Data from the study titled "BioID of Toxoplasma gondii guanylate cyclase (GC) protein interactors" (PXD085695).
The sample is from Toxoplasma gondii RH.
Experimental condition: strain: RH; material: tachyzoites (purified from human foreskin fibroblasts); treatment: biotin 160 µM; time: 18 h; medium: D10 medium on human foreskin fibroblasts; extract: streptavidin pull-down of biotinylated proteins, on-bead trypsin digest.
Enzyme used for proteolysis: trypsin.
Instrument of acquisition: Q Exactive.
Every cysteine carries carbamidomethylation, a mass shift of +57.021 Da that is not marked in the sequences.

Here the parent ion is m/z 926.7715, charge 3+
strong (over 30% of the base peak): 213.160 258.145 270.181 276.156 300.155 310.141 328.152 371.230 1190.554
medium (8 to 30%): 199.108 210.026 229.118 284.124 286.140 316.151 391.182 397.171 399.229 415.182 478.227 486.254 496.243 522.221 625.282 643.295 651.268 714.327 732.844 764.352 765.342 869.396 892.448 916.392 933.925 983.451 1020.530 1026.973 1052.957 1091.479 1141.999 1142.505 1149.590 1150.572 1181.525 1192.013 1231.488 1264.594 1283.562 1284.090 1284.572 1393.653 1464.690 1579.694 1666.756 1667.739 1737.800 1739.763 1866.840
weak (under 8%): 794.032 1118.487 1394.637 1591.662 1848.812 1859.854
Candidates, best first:
1) VLGEPTESVEASDAEDEKKLEMDEK (very strong)
Modified residues: none
Monoisotopic mass: 2777.2801 Da
Mass error: +4.5 ppm
Explained intensity: 78%
Cleavages seen: 22 of 24
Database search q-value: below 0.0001
Residues the ladder does not order: V1-L2, E24-K25
Fragment ions: 199.11 -> internal-PT; 213.16 -> b2; 229.12 -> internal-VE; 258.15 -> y2-H2O; 270.18 -> b3; 276.16 -> y2; 284.12 -> internal-GEP; 300.16 -> internal-LGE; 310.14 -> internal-EPT-H2O; 316.15 -> internal-ESV; 328.15 -> internal-EPT; 371.23 -> a4; 391.18 -> y3; 399.23 -> b4; 415.18 -> internal-PTES; 522.22 -> y4; 643.30 -> internal-PTESVE; 651.27 -> y5; 732.84 -> y12^2+; 764.35 -> y6; 869.40 -> y15^2+; 892.45 -> y7; 933.93 -> y16^2+; 983.45 -> y17^2+; 1020.53 -> y8; 1026.97 -> y18^2+; 1091.48 -> y19^2+; 1142.00 -> y20^2+; 1142.51 -> y20^2+ isotope; 1149.59 -> y9; 1181.53 -> y21-H2O^2+; 1190.55 -> y21^2+; 1264.59 -> y10; 1283.56 -> y23^2+; 1393.65 -> y11; 1464.69 -> y12; 1579.69 -> y13; 1666.76 -> y14; 1737.80 -> y15; 1848.81 -> y16-H2O; 1866.84 -> y16